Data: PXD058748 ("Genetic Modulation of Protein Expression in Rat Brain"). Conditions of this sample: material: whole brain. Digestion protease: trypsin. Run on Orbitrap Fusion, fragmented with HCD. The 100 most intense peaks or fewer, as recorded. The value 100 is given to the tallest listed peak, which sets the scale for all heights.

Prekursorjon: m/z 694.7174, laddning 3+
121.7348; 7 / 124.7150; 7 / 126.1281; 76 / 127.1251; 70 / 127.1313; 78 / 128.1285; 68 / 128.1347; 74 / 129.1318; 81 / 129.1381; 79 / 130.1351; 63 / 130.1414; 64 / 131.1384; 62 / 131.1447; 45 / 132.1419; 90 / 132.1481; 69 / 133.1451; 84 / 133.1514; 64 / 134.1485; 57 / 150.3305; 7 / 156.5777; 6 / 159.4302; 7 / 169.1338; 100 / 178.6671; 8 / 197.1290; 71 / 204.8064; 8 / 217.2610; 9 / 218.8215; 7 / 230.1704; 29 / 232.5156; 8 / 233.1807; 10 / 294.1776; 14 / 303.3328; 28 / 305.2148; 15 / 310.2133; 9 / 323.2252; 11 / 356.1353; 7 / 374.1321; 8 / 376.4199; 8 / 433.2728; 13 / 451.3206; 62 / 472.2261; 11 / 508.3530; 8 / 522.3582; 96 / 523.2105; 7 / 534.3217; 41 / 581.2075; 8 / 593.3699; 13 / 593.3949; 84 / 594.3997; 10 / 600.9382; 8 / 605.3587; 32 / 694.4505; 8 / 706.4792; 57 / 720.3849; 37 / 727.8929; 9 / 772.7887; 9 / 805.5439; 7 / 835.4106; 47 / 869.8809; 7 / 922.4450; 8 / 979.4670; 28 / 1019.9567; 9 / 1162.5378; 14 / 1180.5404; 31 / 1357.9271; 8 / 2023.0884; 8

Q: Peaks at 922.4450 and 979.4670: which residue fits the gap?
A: Here the gap is 57.0220, a match for glycine (G) with its residue mass of 57.0215.

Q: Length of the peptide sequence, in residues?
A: 17 residues in total.

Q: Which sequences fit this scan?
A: {"(tmtpro)-GATADDSGGGSPVLAAK(tmtpro)": "99%"}

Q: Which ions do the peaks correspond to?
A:
169.1338	int PV-CO
522.3582	y2
132.1419	reporter
133.1451	reporter
593.3949	y3
129.1318	reporter
129.1381	reporter
127.1313	reporter
126.1281	reporter
128.1347	reporter
197.1290	int PV
127.1251	reporter
132.1481	reporter
128.1285	reporter
130.1414	reporter
133.1514	reporter
130.1351	reporter
131.1384	reporter
451.3206	y1
706.4792	y4
134.1485	reporter
835.4106	b6
131.1447	reporter
534.3217	b3
720.3849	b5
605.3587	b4
1180.5404	b11
979.4670	b8
305.2148	intact tag
1162.5378	b11-H2O
433.2728	b2
594.3997	y3 13C
310.2133	int PVL
922.4450	b7
805.5439	y5

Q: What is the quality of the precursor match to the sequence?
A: We calculate m/z 694.7156, so the error is +2.6 ppm.

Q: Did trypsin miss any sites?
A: Missed sites: 0.

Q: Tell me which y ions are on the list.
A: y1, y2, y3, y4 and y5.